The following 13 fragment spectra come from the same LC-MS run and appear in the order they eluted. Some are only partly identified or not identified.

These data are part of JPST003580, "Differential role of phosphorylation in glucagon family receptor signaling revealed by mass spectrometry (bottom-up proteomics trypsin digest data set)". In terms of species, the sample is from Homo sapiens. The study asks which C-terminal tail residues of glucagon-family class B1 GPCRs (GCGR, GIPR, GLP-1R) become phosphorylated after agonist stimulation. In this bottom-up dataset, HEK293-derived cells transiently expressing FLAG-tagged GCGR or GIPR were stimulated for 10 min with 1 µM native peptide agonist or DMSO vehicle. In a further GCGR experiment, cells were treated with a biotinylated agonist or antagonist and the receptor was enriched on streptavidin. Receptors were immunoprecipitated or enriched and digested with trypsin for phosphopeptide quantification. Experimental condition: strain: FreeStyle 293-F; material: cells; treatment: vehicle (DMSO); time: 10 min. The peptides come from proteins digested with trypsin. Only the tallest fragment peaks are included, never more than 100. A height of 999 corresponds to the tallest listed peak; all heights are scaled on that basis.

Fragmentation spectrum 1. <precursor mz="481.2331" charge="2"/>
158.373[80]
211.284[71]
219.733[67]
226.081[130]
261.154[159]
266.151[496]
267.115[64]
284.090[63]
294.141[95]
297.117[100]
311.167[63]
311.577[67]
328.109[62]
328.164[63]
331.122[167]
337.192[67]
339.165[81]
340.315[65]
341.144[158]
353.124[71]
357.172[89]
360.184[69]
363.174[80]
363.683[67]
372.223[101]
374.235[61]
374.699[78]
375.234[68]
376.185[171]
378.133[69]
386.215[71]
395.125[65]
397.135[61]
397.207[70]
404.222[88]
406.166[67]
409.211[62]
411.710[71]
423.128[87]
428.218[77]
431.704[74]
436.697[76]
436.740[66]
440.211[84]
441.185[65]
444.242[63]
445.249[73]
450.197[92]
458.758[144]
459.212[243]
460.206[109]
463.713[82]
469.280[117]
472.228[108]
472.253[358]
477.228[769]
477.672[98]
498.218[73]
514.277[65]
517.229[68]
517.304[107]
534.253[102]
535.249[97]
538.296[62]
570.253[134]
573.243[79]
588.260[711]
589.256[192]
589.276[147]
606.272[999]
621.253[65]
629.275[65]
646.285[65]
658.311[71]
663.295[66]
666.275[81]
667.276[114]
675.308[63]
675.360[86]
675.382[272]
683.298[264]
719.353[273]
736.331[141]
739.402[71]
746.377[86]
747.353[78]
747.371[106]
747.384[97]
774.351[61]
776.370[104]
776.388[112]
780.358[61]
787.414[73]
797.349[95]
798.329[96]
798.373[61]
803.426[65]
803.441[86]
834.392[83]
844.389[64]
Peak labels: none made
ID: unidentified

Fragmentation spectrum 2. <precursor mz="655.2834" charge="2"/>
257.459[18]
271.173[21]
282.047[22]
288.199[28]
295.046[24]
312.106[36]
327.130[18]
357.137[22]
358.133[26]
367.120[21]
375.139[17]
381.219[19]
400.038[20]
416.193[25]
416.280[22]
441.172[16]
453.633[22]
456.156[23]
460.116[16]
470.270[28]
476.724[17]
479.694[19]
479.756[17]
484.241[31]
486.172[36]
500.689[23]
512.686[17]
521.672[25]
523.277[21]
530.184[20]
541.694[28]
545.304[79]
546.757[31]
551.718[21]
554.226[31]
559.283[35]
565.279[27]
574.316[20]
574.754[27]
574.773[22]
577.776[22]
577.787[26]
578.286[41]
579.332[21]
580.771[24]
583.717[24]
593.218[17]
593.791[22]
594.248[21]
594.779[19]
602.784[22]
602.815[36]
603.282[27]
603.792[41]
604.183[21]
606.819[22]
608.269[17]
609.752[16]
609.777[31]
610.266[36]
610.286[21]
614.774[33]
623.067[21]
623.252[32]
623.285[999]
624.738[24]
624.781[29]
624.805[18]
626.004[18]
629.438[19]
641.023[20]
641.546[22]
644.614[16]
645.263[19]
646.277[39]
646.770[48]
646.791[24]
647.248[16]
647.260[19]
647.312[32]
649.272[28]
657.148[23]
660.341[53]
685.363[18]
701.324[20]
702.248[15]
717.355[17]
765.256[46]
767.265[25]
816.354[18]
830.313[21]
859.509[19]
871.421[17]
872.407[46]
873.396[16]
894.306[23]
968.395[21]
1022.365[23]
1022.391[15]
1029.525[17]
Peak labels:
| m/z | ion |
|---|---|
| 288.199 | y2 |
| 545.304 | y4 |
| 546.757 | y8²⁺ |
| 765.256 | b5 |
| 894.306 | b6 |
| 1022.365 | b7 |
| 271.173 | y2-NH3 |
| 872.407 | y7-CH4SO |
| 357.137 | b2-NH3 |
| 486.172 | b3-NH3 |
| 830.313 | b6-CH4SO |
| 623.285 | prec-CH4SO²⁺ |
| 646.277 | prec-H2O²⁺ |
| 646.770 | prec-NH3²⁺ |
ID: (+57.02)-C(+57.02)REM(+15.99)DEQIR
Probability: 25%

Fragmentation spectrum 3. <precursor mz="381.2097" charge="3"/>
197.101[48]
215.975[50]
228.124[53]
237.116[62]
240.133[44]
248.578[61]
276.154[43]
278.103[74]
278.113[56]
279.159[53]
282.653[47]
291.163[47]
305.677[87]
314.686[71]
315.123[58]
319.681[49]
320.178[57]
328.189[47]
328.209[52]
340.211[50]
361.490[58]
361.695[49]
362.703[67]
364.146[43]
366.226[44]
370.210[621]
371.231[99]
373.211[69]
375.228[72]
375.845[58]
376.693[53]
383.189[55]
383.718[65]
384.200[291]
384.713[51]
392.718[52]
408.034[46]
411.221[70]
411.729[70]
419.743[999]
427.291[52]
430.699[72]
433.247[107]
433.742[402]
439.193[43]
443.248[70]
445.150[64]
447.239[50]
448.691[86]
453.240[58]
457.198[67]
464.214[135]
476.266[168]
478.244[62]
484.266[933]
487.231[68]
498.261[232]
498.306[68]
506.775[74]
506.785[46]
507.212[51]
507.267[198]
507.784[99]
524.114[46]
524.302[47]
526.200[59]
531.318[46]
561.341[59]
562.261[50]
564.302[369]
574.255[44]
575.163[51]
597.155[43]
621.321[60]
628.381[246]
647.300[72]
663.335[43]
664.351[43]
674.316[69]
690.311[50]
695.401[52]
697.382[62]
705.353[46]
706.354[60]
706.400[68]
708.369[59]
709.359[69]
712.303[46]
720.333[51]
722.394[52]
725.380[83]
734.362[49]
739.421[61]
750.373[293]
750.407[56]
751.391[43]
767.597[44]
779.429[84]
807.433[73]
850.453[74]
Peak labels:
| m/z | ion |
|---|---|
| 276.154 | y2 |
| 375.228 | y3 |
| 524.302 | b4 |
| 291.163 | b5²⁺ |
| 384.200 | b6²⁺ |
| 433.742 | b7²⁺ |
| 498.261 | b8²⁺ |
| 564.302 | b5-NH3 |
| 282.653 | b5-NH3²⁺ |
| 750.373 | b6-NH3 |
ID: (+57.02)-RRPGGWVEK
Probability: 30%

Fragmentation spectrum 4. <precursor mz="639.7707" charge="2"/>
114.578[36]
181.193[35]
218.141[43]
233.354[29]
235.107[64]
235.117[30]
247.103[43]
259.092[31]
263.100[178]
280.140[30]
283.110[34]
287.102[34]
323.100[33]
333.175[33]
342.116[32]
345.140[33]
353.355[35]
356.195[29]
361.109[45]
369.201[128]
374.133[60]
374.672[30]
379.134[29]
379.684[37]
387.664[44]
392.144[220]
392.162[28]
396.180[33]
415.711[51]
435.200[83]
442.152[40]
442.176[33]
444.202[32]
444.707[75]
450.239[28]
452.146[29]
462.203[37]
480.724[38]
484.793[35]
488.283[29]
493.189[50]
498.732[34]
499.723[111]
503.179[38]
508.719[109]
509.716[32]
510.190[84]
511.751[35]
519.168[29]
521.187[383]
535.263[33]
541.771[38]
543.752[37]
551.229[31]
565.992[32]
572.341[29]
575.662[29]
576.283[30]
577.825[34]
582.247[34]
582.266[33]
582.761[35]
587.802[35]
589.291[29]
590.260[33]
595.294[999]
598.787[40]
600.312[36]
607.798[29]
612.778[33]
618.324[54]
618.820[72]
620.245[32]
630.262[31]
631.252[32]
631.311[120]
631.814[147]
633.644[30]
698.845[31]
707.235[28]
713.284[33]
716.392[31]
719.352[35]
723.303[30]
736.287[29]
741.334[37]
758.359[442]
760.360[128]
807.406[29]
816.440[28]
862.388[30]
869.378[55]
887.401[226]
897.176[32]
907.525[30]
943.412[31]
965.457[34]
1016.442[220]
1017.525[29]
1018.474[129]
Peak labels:
| m/z | ion |
|---|---|
| 369.201 | y2 |
| 595.294 | y4 |
| 758.359 | y5 |
| 379.684 | y5²⁺ |
| 887.401 | y6 |
| 444.202 | y6²⁺ |
| 1016.442 | y7 |
| 508.719 | y7²⁺ |
| 582.266 | y8²⁺ |
| 263.100 | b2 |
| 392.144 | b3 |
| 521.187 | b4 |
| 741.334 | y5-NH3 |
| 869.378 | y6-H2O |
| 435.200 | y6-H2O²⁺ |
| 499.723 | y7-H2O²⁺ |
| 374.133 | b3-H2O |
| 503.179 | b4-H2O |
| 235.107 | a2 |
| 493.189 | a4 |
| 631.252 | prec-NH3²⁺ |
| 259.092 | int EE |
ID: DFEEYPEH(+57.02)R
Probability: 70%

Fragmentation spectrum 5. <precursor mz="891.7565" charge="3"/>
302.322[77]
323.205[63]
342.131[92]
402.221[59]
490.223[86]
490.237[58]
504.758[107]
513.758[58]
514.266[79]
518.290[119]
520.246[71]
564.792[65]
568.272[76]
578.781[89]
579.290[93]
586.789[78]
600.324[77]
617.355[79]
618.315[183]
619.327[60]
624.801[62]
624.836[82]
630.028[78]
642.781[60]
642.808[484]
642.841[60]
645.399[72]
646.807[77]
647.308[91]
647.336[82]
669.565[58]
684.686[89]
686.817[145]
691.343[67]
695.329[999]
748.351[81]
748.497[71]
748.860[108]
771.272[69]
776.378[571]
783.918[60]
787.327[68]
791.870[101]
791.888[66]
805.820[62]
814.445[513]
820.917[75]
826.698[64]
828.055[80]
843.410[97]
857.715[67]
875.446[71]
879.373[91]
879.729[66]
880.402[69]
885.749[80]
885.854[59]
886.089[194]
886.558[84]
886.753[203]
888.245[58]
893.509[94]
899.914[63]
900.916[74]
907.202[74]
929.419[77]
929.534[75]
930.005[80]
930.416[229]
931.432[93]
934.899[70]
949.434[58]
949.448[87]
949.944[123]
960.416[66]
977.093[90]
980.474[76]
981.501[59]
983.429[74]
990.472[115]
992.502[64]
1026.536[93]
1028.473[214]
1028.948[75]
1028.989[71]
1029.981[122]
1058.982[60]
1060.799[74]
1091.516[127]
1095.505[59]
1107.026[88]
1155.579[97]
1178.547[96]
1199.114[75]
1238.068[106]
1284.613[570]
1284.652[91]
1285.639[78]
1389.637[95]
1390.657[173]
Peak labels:
| m/z | ion |
|---|---|
| 518.290 | y4 |
| 647.336 | y5 |
| 776.378 | y6 |
| 875.446 | y7 |
| 990.472 | y8 |
| 1091.516 | y9 |
| 1178.547 | y10 |
| 646.807 | y11²⁺ |
| 1389.637 | y12 |
| 695.329 | y12²⁺ |
| 930.416 | y16²⁺ |
| 1028.473 | y18²⁺ |
| 1238.068 | y21²⁺ |
| 490.223 | b4 |
| 618.315 | b5 |
| 814.445 | b7 |
| 1026.536 | b9 |
| 513.758 | b9²⁺ |
| 1155.579 | b10 |
| 1284.613 | b11 |
| 642.808 | b11²⁺ |
| 691.343 | b12²⁺ |
| 748.351 | b13²⁺ |
| 791.870 | b14²⁺ |
| 899.914 | b16²⁺ |
| 949.448 | b17²⁺ |
| 686.817 | y12-NH3²⁺ |
| 600.324 | b5-H2O |
| 504.758 | b9-H2O²⁺ |
| 885.749 | prec-H2O³⁺ |
| 886.089 | prec-NH3³⁺ |
| 342.131 | int PDE |
| 647.308 | y11²⁺ M+1 |
| 949.944 | b17²⁺ M+1 |
ID: PTQYKPVPDEEPNSTDVEETLER
Probability: 99%

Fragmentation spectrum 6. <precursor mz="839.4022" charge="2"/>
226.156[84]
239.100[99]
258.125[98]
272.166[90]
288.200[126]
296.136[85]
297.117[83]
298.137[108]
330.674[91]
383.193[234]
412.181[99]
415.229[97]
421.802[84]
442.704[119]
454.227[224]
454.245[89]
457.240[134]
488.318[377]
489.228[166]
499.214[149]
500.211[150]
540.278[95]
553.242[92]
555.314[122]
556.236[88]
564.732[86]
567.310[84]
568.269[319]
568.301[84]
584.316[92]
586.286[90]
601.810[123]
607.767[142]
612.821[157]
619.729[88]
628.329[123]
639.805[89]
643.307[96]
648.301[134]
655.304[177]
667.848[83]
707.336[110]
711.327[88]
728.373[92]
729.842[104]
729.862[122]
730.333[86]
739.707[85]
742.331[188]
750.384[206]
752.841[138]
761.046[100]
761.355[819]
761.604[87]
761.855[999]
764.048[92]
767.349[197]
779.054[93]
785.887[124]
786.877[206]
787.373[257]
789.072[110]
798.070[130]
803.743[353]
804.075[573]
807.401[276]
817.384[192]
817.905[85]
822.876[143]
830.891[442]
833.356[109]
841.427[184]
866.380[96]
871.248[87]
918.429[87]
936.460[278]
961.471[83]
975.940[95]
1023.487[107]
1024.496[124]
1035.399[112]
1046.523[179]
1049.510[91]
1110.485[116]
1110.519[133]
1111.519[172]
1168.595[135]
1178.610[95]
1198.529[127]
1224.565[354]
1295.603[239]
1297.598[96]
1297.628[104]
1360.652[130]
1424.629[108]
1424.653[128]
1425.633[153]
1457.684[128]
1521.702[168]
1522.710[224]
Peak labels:
| m/z | ion |
|---|---|
| 288.200 | y2 |
| 488.318 | y4 |
| 750.384 | y6 |
| 936.460 | y7 |
| 1023.487 | y8 |
| 1110.519 | y9 |
| 1224.565 | y10 |
| 1295.603 | y11 |
| 648.301 | y11²⁺ |
| 1424.653 | y12 |
| 1521.702 | y13 |
| 761.355 | y13²⁺ |
| 383.193 | b3 |
| 454.227 | b4 |
| 568.269 | b5 |
| 655.304 | b6 |
| 742.331 | b7 |
| 1046.523 | y9-CH4SO |
| 639.805 | y11-NH3²⁺ |
| 1360.652 | y12-CH4SO |
| 752.841 | y13-NH3²⁺ |
| 226.156 | a2 |
| 540.278 | a5 |
| 807.401 | prec-CH4SO²⁺ |
| 830.891 | prec-NH3²⁺ |
| 298.137 | int PEA |
| 412.181 | int PEAN |
| 499.214 | int PEANS |
| 761.855 | y13²⁺ M+1 |
| 1024.496 | y8 M+1 |
| 1111.519 | y9 M+1 |
| 1522.710 | y13 M+1 |
ID: (+57.02)-VPEANSSWM(+15.99)DTVIR
Probability: 90%

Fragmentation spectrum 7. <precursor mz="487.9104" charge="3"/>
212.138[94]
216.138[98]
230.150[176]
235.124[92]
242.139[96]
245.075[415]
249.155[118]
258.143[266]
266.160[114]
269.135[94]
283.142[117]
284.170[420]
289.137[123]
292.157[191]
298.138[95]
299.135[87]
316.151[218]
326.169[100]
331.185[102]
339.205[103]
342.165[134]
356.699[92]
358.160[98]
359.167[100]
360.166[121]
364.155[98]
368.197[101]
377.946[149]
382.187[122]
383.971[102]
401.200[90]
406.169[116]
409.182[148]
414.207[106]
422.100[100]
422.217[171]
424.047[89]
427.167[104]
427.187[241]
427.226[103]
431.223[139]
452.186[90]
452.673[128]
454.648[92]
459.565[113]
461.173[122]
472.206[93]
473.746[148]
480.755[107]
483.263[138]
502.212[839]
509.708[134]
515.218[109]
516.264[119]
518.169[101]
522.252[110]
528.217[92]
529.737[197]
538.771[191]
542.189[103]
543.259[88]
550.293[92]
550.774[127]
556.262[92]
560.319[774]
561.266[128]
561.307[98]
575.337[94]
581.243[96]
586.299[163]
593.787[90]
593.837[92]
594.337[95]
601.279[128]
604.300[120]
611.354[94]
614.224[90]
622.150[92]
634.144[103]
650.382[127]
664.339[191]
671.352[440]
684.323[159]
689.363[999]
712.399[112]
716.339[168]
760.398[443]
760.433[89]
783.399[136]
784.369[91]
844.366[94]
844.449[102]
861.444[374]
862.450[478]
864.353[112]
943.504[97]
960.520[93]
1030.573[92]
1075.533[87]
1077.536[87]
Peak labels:
| m/z | ion |
|---|---|
| 284.170 | y2 |
| 560.319 | y4 |
| 689.363 | y5 |
| 760.398 | y6 |
| 861.444 | y7 |
| 431.223 | y7²⁺ |
| 960.520 | y8 |
| 480.755 | y8²⁺ |
| 1075.533 | y9 |
| 258.143 | b2 |
| 502.212 | b4 |
| 601.279 | b5 |
| 266.160 | y2-H2O |
| 671.352 | y5-H2O |
| 422.217 | y7-H2O²⁺ |
| 943.504 | y8-NH3 |
| 593.787 | y10-H2O²⁺ |
| 684.323 | b6-H2O |
| 230.150 | a2 |
| 358.160 | int LED |
| 401.200 | int VTAE |
ID: (+57.02)-SLEDVTAEYIHK
Probability: 70%

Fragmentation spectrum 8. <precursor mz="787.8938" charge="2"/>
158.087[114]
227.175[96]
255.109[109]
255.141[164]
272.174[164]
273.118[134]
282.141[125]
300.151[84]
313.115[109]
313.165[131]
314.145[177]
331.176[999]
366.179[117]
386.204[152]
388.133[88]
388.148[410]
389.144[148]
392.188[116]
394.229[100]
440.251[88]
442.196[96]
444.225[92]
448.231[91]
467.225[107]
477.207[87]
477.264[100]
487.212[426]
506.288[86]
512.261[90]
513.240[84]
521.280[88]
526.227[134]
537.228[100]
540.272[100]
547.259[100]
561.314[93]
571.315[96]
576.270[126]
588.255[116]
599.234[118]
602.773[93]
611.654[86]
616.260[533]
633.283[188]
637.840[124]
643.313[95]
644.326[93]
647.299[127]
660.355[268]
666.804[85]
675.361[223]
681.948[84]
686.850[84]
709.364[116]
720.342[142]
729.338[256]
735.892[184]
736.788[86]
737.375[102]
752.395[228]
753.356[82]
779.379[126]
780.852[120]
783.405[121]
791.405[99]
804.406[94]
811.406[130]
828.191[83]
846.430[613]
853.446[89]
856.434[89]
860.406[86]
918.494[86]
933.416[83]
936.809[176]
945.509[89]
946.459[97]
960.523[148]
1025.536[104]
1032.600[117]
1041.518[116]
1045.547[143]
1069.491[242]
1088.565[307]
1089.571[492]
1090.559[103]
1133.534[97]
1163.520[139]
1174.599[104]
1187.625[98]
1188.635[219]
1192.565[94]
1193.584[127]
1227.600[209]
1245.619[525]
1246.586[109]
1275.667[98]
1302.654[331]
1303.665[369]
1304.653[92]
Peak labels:
| m/z | ion |
|---|---|
| 660.355 | y6 |
| 846.430 | y7 |
| 1088.565 | y9 |
| 1187.625 | y10 |
| 1302.654 | y11 |
| 273.118 | b2 |
| 388.148 | b3 |
| 487.212 | b4 |
| 616.260 | b5 |
| 729.338 | b6 |
| 643.313 | y11-NH3²⁺ |
| 255.109 | b2-H2O |
| 599.234 | b5-NH3 |
| 779.379 | prec-NH3²⁺ |
| 1303.665 | y11 M+1 |
ID: (+57.02)-SQDVELWEGEVVK
Probability: 70%

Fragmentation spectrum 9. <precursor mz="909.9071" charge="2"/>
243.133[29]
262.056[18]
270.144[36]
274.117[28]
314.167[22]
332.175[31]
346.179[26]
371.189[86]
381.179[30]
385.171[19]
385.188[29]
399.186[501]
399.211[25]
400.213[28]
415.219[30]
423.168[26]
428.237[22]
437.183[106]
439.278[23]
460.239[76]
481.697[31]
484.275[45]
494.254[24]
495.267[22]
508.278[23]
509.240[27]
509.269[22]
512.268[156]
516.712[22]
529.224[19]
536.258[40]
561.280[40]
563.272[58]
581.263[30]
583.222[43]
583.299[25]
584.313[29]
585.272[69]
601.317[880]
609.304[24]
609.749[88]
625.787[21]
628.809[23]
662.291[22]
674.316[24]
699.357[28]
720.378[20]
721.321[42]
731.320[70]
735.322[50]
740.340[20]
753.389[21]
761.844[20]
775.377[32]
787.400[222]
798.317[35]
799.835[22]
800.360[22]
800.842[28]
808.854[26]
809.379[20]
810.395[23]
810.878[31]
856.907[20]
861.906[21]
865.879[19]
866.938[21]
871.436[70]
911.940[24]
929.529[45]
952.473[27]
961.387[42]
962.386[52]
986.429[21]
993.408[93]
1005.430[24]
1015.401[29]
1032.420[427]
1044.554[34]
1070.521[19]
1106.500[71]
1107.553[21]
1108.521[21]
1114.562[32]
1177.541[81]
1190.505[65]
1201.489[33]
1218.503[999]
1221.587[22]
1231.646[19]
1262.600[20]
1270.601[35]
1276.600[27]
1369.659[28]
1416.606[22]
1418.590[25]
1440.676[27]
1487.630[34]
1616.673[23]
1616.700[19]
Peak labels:
| m/z | ion |
|---|---|
| 601.317 | y6 |
| 787.400 | y7 |
| 583.222 | b5 |
| 798.317 | b7 |
| 961.387 | b8 |
| 1032.420 | b9 |
| 516.712 | b9²⁺ |
| 1218.503 | b10 |
| 609.749 | b10²⁺ |
| 1416.606 | b12 |
| 1487.630 | b13 |
| 1616.673 | b14 |
| 808.854 | b14²⁺ |
| 314.167 | y3-H2O |
| 583.299 | y6-H2O |
| 1015.401 | b9-NH3 |
| 1201.489 | b10-NH3 |
| 735.322 | b13-H2O²⁺ |
| 799.835 | b14-H2O²⁺ |
| 1190.505 | a10 |
| 243.133 | int EI |
| 270.144 | int PTA |
| 385.188 | int WPT |
| 399.186 | int PTAE |
| 415.219 | int TAEI |
| 512.268 | int PTAEI |
ID: HLC(+57.02)GDTNYAWPTAEIA
Probability: 99%

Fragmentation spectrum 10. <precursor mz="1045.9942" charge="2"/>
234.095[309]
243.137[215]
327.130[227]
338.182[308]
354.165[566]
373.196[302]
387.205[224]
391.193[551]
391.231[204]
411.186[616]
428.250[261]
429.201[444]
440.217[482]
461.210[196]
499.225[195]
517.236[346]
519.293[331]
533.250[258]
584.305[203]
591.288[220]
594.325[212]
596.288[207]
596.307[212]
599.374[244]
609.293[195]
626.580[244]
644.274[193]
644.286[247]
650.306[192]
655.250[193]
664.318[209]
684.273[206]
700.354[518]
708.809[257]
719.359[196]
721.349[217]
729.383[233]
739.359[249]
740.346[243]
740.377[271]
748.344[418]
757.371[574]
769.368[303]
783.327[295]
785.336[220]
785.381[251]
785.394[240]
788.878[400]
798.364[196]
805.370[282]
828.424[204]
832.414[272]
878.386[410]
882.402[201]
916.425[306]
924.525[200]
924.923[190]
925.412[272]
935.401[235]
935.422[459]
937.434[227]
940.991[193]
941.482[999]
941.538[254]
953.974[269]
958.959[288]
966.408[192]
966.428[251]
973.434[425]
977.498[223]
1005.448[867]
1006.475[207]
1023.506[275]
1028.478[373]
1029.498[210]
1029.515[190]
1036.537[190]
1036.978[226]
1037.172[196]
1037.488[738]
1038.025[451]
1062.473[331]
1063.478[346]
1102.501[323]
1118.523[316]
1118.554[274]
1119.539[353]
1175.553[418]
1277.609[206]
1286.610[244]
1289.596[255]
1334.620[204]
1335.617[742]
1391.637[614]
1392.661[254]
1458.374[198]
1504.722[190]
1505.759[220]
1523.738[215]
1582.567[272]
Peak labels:
| m/z | ion |
|---|---|
| 391.193 | y3 |
| 748.344 | y6 |
| 1005.448 | y8 |
| 1118.523 | y9 |
| 1334.620 | y11 |
| 924.923 | y15²⁺ |
| 243.137 | b2 |
| 429.201 | b3 |
| 644.286 | b5 |
| 757.371 | b6 |
| 973.434 | b8 |
| 916.425 | y15-NH3²⁺ |
| 411.186 | b3-H2O |
| 739.359 | b6-H2O |
| 740.346 | b6-NH3 |
| 1036.978 | prec-H2O²⁺ |
| 1037.488 | prec-NH3²⁺ |
ID: ELE(+57.02)SQISELQEDLESER
Probability: 35%
Other possibilities: (+57.02)-ELESQISELQEDLESER [25%]; ELESQISELQE(+57.02)DLESER [5%]
The peaks do not settle the modification site.

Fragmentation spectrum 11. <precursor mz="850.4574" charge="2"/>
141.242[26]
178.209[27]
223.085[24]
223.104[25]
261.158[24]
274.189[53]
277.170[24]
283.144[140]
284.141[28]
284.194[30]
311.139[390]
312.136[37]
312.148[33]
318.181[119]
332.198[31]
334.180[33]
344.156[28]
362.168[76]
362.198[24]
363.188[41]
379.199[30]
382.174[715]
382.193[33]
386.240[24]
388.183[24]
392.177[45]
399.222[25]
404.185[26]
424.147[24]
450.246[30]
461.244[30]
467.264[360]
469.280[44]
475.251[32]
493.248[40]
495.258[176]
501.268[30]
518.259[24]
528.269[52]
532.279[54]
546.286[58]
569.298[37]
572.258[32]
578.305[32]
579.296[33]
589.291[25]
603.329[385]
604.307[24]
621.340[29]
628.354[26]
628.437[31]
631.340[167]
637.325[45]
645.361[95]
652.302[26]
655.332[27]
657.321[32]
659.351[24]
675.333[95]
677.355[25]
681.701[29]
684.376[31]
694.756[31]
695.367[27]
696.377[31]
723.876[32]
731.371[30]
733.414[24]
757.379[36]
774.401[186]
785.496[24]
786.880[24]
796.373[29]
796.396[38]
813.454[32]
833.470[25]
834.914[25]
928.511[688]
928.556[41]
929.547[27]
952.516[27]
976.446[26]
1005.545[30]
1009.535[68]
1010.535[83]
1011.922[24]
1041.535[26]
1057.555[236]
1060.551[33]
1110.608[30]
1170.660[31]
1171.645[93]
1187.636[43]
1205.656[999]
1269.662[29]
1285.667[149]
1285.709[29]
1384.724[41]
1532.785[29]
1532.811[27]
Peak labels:
| m/z | ion |
|---|---|
| 362.198 | y4 |
| 695.367 | y7 |
| 952.516 | y10 |
| 1009.535 | y11 |
| 1205.656 | y13 |
| 603.329 | y13²⁺ |
| 311.139 | b2 |
| 382.174 | b3 |
| 495.258 | b4 |
| 1005.545 | b10 |
| 677.355 | y7-H2O |
| 546.286 | y12-NH3²⁺ |
| 1187.636 | y13-H2O |
| 283.144 | a2 |
| 467.264 | a4 |
| 332.198 | int FAI |
| 1010.535 | y11 M+1 |
ID: YFAIPVGSGLGYIAGSK
Probability: 60%

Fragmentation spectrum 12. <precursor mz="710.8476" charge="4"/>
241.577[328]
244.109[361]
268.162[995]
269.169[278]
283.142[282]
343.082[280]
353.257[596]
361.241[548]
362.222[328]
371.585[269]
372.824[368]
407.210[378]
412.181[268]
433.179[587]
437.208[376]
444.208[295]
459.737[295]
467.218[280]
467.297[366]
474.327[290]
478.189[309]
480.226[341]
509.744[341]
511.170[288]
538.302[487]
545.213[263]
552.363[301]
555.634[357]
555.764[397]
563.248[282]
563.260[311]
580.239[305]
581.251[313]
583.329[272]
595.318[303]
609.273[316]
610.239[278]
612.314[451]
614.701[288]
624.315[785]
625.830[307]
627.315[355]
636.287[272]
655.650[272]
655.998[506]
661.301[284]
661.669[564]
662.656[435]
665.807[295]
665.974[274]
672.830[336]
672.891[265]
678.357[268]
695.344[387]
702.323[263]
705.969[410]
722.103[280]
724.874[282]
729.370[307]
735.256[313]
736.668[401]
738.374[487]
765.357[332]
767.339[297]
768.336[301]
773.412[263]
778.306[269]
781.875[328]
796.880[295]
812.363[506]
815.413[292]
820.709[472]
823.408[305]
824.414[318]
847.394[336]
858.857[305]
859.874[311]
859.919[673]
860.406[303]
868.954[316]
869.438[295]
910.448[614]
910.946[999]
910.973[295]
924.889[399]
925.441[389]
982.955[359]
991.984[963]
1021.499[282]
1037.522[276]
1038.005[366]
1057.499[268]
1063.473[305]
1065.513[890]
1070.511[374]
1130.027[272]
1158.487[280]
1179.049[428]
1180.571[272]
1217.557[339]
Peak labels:
| m/z | ion |
|---|---|
| 361.241 | y3 |
| 624.315 | y10²⁺ |
| 738.374 | y12²⁺ |
| 859.919 | y14²⁺ |
| 910.448 | y15²⁺ |
| 991.984 | y16²⁺ |
| 1065.513 | y17²⁺ |
| 1130.027 | y18²⁺ |
| 820.709 | y20³⁺ |
| 268.162 | b3 |
| 1021.499 | b9 |
| 672.830 | y11-H2O²⁺ |
| 729.370 | y12-H2O²⁺ |
| 982.955 | y16-H2O²⁺ |
| 444.208 | int INSE |
| 478.189 | int NSEF |
| 910.946 | y15²⁺ M+1 |
ID: GPLINSEFYTGWLDHWGQPH(+57.02)STIK
Probability: 20%
Other possibilities: GPLINSEFYTGWLDH(+57.02)WGQPHSTIK [15%]
The peaks do not settle the modification site.

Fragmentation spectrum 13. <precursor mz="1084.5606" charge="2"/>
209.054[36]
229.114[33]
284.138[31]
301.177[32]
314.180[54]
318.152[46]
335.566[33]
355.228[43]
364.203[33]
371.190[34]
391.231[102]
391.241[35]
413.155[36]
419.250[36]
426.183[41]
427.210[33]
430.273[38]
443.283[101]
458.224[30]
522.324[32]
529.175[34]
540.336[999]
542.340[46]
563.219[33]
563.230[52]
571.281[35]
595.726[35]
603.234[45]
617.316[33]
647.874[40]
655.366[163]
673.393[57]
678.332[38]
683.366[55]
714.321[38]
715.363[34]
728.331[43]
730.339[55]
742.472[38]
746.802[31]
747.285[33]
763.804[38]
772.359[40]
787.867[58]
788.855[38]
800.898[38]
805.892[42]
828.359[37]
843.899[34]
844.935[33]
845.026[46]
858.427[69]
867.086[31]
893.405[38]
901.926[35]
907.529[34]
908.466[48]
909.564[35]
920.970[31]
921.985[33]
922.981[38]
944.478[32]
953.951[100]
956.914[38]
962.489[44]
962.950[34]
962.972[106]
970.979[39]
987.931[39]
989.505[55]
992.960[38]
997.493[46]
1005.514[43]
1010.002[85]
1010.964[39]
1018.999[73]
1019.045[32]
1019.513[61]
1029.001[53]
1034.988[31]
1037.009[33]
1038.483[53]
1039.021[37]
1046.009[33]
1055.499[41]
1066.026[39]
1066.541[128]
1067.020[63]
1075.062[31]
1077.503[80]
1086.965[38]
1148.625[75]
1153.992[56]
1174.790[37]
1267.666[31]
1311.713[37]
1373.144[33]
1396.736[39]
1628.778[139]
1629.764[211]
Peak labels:
| m/z | ion |
|---|---|
| 443.283 | y4 |
| 540.336 | y5 |
| 655.366 | y6 |
| 970.979 | y17²⁺ |
| 1148.625 | b10 |
| 1311.713 | b11 |
| 1628.778 | b14 |
| 1018.999 | b18²⁺ |
| 522.324 | y5-H2O |
| 962.489 | y17-NH3²⁺ |
| 805.892 | b14-H2O²⁺ |
| 953.951 | b17-NH3²⁺ |
| 1010.002 | b18-H2O²⁺ |
ID: NLGQVLLHC(+57.02)LYDSDPPTLL
Probability: 30%